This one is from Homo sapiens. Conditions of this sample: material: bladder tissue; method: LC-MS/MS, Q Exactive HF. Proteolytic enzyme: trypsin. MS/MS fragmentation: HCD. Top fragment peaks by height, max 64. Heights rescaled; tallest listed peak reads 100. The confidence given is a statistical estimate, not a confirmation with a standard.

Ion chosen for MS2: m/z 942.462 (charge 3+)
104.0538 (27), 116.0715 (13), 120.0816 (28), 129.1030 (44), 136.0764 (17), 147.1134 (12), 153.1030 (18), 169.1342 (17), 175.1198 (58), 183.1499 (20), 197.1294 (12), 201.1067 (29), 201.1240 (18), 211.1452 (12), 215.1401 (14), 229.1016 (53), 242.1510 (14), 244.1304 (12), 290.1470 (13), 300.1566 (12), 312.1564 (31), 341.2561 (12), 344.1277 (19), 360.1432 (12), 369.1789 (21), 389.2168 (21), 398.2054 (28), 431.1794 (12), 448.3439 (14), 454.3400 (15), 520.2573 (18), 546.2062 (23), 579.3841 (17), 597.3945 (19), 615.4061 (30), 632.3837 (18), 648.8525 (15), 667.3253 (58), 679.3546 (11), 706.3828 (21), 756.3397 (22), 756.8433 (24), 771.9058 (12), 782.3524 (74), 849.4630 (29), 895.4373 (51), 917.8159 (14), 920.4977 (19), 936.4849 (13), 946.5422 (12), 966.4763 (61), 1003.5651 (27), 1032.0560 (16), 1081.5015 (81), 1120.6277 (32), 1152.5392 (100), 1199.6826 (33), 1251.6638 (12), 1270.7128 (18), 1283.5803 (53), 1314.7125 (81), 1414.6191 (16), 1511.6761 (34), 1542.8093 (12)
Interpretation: KIVLGNFSSGPVDPMMADAIDFMVDR
How sure: 99%
Next best: none
Elemental formula: C124H197N31O38S3 | Theoretical neutral mass: 2824.3598 Da | Intensity explained: 72% | Order taken from the database: K1-V3, G5-S9, P11-V12
Marked peaks: 175.1198 (y_1 +R), 290.1470 (y_2 +D), 389.2168 (y_3 +V), 520.2573 (y_4 +M), 667.3253 (y_5 +F), 782.3524 (y_6 +D), 895.4373 (y_7 +I), 966.4763 (y_8 +A), 1081.5015 (y_9 +D), 1152.5392 (y_10 +A), 1283.5803 (y_11 +M), 1414.6191 (y_12 +M), 1511.6761 (y_13 +P), 756.3397 (y_13++), 341.2561 (b_3 +KIV), 454.3400 (b_4 +L), 946.5422 (b_9), 1003.5651 (b_10 +G), 1199.6826 (b_12 +PV), 1314.7125 (b_13 +D), 706.3828 (b_14++ +P), 1542.8093 (b_15 +M), 771.9058 (b_15++), 648.8525 (b_13-H2O++), 169.1342 (int PV-CO), 197.1294 (int PV), 201.1067 (int PM-CO), 229.1016 (int PM), 300.1566 (int DAI), 312.1564 (int PVD), 344.1277 (int DPM), 360.1432 (int PMM), 369.1789 (int GPVD), 431.1794 (int PMMA), 546.2062 (int PMMAD), 104.0538 (imm. M), 120.0816 (imm. F), 756.8433 (y_13++ isotope)